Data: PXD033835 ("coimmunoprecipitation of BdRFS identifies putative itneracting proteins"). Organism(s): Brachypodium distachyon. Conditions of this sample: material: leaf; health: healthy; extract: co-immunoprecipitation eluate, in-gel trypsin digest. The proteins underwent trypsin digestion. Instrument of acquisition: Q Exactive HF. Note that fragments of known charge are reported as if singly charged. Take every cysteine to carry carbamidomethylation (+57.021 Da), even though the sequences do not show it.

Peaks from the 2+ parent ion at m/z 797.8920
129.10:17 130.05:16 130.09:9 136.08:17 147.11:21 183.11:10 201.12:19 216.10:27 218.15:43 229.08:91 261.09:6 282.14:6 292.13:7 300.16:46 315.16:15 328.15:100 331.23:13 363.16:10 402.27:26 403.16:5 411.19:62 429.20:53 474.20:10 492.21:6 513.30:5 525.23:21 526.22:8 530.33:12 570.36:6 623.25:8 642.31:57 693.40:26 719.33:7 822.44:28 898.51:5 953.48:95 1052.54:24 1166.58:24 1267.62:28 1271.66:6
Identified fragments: y1 147.11; y2 218.15; y3 331.23; y4 402.27; y5 530.33; y6 693.40; y7 822.44; y8 953.48; y9 1052.54; y10 1166.58; b2 229.08; b3 328.15; b4 429.20; b6 642.31; y1-H2O 129.10; y1-NH3 130.09; y2-NH3 201.12; y5-NH3 513.30; b4-H2O 411.19; b5-H2O 525.23; b5-NH3 526.22; a3 300.16; int TN 216.10; int ME 261.09; int YQ 292.13; int VTN 315.16; int YQA 363.16; int EYQA 492.21; Imm-Y 136.08
Candidates, best first: {"[Acetyl]-GEVTNVMEYQAIAK": "99%"}
Molecular formula: C69H111N17O24S; Calculated mass: 1593.7709 Da; Error: -0.9 ppm; Matched intensity: 89%; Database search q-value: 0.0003; From protein: (S)-2-hydroxy-acid oxidase (LOC100842068, I1GMI4); Protein's organism: Brachypodium distachyon; Stretches of unproven order: G1-E2